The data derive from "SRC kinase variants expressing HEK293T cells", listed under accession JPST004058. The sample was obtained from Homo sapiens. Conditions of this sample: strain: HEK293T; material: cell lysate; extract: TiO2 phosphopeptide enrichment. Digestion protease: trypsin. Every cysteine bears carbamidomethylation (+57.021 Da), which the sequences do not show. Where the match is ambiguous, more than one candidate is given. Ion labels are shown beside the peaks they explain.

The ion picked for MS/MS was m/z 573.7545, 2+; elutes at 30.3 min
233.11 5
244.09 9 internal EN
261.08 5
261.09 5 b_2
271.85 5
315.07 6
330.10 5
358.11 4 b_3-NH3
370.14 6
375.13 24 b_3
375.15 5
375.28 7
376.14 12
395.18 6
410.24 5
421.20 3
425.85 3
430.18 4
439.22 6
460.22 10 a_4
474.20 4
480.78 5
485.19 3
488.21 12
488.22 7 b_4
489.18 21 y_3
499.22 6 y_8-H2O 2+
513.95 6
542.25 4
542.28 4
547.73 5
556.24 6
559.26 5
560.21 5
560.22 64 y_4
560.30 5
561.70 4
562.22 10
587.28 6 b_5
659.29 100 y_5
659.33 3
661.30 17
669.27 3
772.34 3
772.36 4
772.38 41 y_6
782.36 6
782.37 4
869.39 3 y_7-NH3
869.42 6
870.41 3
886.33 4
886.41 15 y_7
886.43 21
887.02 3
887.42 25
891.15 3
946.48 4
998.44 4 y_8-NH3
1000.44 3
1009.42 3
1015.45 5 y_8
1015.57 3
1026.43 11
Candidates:
  MENLVAY[Phospho]AR	almost certain, 99%
Elemental formula: C46H76N13O17PS
Precursor mass error: +0.3 ppm
Backbone bonds with an ion: 6 of 8
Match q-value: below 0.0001
Source protein: Histone acetyltransferase p300 (EP300, Q09472)
Residues: 605-613
Protein's organism: Homo sapiens
Order not shown by the fragments: Y7-R9